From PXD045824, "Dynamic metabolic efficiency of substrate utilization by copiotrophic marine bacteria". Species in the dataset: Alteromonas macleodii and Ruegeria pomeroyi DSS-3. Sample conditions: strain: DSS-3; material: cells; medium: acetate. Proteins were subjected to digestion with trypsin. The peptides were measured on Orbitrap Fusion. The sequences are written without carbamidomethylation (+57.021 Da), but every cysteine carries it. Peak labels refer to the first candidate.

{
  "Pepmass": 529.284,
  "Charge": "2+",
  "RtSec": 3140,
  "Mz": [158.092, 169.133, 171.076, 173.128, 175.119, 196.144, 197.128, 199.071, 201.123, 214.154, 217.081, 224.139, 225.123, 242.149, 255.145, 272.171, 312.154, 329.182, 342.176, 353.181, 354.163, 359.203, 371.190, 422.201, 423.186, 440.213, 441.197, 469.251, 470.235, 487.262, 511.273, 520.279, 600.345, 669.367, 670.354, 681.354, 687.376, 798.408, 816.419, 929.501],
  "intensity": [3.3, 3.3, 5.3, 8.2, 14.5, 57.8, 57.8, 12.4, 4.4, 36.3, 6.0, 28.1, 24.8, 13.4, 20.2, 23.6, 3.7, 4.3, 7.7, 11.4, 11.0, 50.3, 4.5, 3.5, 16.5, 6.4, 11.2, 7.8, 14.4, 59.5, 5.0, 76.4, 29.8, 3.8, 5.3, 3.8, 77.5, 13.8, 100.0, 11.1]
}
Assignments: 175.119 is y1 +R | 272.171 is y2 +P | 359.203 is y3 +S | 487.262 is y4 +Q | 600.345 is y5 +L | 687.376 is y6 +S | 816.419 is y7 +E | 929.501 is y8 +L | 242.149 is b2 +QL | 371.190 is b3 +E | 158.092 is y1-NH3 | 255.145 is y2-NH3 | 342.176 is y3-NH3 | 469.251 is y4-H2O | 470.235 is y4-NH3 | 669.367 is y6-H2O | 670.354 is y6-NH3 | 798.408 is y7-H2O | 224.139 is b2-H2O | 225.123 is b2-NH3 | 353.181 is b3-H2O | 354.163 is b3-NH3 | 440.213 is b4-H2O | 441.197 is b4-NH3 | 681.354 is b6-H2O | 214.154 is a2 | 520.279 is parent-H2O²⁺ | 173.128 is internal-SL-CO | 199.071 is internal-ES-H2O | 201.123 is internal-SL | 217.081 is internal-ES | 329.182 is internal-SLQ
Putative peptide: QLESLQSPR, 99%
Mods: none
Elemental formula: C44H76N14O16
Calculated mass: 1056.5564 Da
Bonds covered: 8 of 8
Protein: Cytochrome c domain-containing protein (SPOA0039, Q5LLJ8)
Measured neutral mass: 1056.553 Da